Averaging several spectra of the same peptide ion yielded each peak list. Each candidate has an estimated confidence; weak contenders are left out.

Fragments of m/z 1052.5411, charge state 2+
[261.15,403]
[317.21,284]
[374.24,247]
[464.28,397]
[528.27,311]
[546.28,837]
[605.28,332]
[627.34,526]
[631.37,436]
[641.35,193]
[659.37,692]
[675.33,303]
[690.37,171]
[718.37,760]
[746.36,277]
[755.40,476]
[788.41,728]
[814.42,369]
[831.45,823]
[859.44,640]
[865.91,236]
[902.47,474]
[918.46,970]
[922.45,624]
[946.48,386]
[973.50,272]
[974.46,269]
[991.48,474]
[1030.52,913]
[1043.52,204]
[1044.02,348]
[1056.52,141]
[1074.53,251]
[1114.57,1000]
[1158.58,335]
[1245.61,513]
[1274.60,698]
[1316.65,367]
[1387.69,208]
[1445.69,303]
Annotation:
| m/z | ion |
|---|---|
| 317.21 | y3 +GLK |
| 464.28 | y4 +F |
| 627.34 | y5 +Y |
| 755.40 | y6 +Q |
| 902.47 | y7 +F |
| 973.50 | y8 +A |
| 1030.52 | y9 +G |
| 1158.58 | y10 +Q |
| 1245.61 | y11 +S |
| 1316.65 | y12 +A |
| 1445.69 | y13 +E |
| 865.91 | y16++ +GDI |
| 922.45 | y17++ +I |
| 261.15 | b2 +FL |
| 374.24 | b3 +I |
| 546.28 | b5 +GD |
| 659.37 | b6 +I |
| 788.41 | b7 +E |
| 859.44 | b8 +A |
| 946.48 | b9 +S |
| 1074.53 | b10 +Q |
| 528.27 | b5-H2O |
| 641.35 | b6-H2O |
| 1056.52 | b10-H2O |
| 631.37 | a6 |
| 831.45 | a8 |
| 1043.52 | prec-H2O++ |
| 1044.02 | prec-NH3++ |
First choice: FLIGDIEASQGAFQYFGLK
ID confidence: 99%
Runners-up: none in contention
Molecular formula: C100H146N22O28
Intensity explained: 68%
Order not fixed by the main ion series: F1-L2, G4-D5, G17-K19

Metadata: The sample was obtained from Zea mays. The fragments were produced by CID.